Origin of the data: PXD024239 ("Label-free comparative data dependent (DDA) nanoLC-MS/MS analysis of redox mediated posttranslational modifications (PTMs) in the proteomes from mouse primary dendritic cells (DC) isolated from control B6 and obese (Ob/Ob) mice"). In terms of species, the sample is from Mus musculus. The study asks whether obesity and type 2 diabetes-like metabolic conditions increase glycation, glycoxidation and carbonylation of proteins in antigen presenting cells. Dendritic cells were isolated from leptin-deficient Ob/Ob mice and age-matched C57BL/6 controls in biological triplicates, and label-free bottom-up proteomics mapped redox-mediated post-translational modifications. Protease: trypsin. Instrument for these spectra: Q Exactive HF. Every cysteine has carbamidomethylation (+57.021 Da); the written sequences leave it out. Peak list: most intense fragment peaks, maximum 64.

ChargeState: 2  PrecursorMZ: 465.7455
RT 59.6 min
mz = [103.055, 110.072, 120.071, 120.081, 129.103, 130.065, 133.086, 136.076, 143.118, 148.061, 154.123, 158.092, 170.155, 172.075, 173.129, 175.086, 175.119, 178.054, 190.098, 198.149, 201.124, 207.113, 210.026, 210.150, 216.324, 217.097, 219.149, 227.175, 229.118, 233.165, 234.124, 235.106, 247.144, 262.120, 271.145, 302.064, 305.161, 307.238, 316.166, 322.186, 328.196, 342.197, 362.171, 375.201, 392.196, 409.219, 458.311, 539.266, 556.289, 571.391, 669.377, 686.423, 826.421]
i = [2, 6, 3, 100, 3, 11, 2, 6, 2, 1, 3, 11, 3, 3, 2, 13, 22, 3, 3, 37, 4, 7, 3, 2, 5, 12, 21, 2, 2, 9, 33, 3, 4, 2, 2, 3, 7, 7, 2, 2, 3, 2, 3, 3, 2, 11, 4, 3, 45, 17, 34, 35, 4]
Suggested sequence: NFIFSFR (prob. 95%)
Mods: none | Elemental formula: C46H63N11O10 | Error: +0.5 ppm | Matched intensity: 56% | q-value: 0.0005 | Neutral mass: 929.476 Da | Order not shown by the fragments: N1-F2
Marked peaks:
imm. F: 120.081
y1-NH3+: 158.092
y1+: 175.119
int. FS-CO: 207.113
int. FS-H2O: 217.097
a2+: 234.124
int. FS: 235.106
b2+: 262.120
y2-NH3+: 305.161
y2+: 322.186
b3+: 375.201
y3-NH3+: 392.196
y3+: 409.219
y4-NH3+: 539.266
y4+: 556.289
y5+: 669.377